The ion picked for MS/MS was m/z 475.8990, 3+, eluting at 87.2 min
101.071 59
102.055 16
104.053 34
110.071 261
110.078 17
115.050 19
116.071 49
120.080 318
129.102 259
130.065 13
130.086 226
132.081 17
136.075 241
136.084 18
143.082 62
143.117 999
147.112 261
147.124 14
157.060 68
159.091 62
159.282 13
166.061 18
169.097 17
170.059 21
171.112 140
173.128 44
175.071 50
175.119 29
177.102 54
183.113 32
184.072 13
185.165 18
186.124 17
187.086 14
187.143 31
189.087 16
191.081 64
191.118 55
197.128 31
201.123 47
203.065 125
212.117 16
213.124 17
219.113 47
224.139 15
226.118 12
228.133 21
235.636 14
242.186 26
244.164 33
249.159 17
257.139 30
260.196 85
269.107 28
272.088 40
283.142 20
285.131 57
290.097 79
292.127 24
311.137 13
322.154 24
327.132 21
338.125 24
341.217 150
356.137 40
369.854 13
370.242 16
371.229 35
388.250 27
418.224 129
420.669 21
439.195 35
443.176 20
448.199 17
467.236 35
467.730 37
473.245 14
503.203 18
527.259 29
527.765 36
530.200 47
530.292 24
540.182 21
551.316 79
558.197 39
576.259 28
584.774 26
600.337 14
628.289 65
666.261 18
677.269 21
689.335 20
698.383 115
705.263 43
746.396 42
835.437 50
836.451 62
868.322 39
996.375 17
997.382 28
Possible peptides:
  GLSDSMHFYQLK, firm, 99%
Formula: C64H96N16O19S
Monoisotopic mass: 1424.6758 Da
Precursor error: -0.5 ppm
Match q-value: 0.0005
Measured neutral mass: 1424.675 Da
Order taken from the database: G1-L2, S5-M6
Peak assignments: 101.07 -> imm Q; 104.05 -> imm M; 110.07 -> imm H; 120.08 -> imm F; 129.10 -> y1-H2O; 130.09 -> y1-NH3; 136.08 -> imm Y; 143.12 -> a2; 147.11 -> y1; 171.11 -> b2; 173.13 -> internal LS-CO; 175.07 -> internal SD-CO; 183.11 -> internal LS-H2O; 201.12 -> internal LS; 203.07 -> internal SD; 242.19 -> y2-H2O; 257.14 -> internal HF-CO; 260.20 -> y2; 269.11 -> internal MH; 272.09 -> internal SDS-H2O; 283.14 -> internal FY-CO; 285.13 -> internal HF; 290.10 -> internal SDS; 292.13 -> internal YQ; 311.14 -> internal FY; 338.13 -> internal SMH-H2O; 356.14 -> internal SMH; 370.24 -> y3-H2O; 371.23 -> y3-NH3; 388.25 -> y3; 418.22 -> y6^2; 439.20 -> internal FYQ; 503.20 -> internal SMHF; 527.26 -> y8^2; 527.77 -> y8^2 13C; 551.32 -> y4; 576.26 -> y9-NH3^2; 584.77 -> y9^2; 628.29 -> y10^2; 698.38 -> y5; 835.44 -> y6

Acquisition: For digestion, trypsin was used. Data were collected with HCD fragmentation on Q Exactive.